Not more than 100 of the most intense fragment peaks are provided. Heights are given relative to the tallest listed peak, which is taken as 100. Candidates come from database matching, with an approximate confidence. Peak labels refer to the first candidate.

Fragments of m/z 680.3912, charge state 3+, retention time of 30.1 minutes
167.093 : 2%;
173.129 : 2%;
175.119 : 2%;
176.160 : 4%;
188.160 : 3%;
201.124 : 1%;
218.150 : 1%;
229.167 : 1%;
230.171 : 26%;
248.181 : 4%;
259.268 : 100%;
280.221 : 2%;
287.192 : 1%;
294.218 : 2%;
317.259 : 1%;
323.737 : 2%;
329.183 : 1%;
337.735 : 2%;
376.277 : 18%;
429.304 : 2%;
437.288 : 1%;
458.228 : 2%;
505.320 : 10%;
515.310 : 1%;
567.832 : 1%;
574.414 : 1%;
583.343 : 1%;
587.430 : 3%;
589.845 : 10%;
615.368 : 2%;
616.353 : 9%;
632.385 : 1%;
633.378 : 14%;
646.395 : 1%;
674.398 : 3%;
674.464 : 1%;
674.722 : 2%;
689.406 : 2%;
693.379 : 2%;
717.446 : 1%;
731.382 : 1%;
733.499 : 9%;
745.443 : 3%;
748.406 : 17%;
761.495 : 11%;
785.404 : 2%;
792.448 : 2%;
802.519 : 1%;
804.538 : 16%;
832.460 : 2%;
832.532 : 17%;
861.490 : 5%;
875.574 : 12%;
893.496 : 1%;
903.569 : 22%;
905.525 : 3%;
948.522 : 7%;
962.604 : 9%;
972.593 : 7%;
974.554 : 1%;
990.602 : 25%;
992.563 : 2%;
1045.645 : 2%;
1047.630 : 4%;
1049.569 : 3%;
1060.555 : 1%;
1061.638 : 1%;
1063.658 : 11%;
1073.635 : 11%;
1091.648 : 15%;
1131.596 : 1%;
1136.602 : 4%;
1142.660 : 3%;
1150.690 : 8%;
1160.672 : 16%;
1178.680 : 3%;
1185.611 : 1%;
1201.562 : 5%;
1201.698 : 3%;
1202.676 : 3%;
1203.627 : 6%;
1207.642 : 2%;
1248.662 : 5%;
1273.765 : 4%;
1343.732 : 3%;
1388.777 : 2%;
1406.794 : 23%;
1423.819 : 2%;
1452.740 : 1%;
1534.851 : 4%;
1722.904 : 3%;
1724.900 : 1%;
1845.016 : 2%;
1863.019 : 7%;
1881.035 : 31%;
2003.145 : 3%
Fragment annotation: whole tag 230.171 | b6 990.602 | b10 1406.794 | b5 903.569 | y1 376.277 | b4 832.532 | y4 748.406 | a4 804.538 | b8-H2O 1160.672 | b7 1091.648 | y3 633.378 | a5 875.574 | b7-H2O 1073.635 | a7 1063.658 | b3 761.495 | b8²⁺ 589.845 | y2 505.320 | a6 962.604 | y3-NH3 616.353 | a3 733.499 | a8 1150.690 | b6-H2O 972.593 | y6 948.522 | y5 861.490 | b9-H2O 1273.765 | b11 1534.851 | y8 1136.602 | b1 587.430 | b8 1178.680 | y7 1049.569 | SL-CO internal 173.129 | b1²⁺ 294.218 | b10-H2O 1388.777 | b2²⁺ 337.735 | parent-NH3³⁺ 674.722 | y3-H2O 615.368 | y9 1207.642 | y4-NH3 731.382 | SL internal 201.124 | y12 1452.740 | b2 674.464
Best match: (tmt)-K(tmt)SSAASTSLDQEK(tmt) (near certain)
Monoisotopic mass: 2038.1515 Da
Error: +0.1 ppm
Share of listed intensity explained: 60%
Bond coverage: 12 of 12
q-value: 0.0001
Source protein: Putative cysteine ligase BshC (bshC, P55342)
Stretches of unproven order: none

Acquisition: The biological material was derived from Bacillus subtilis PY79. Sample details: strain: PY79; material: mature spores; extract: high pH reversed-phase peptide fraction; fraction: 4. Digestion was done with trypsin. Analysis was carried out on Orbitrap Fusion.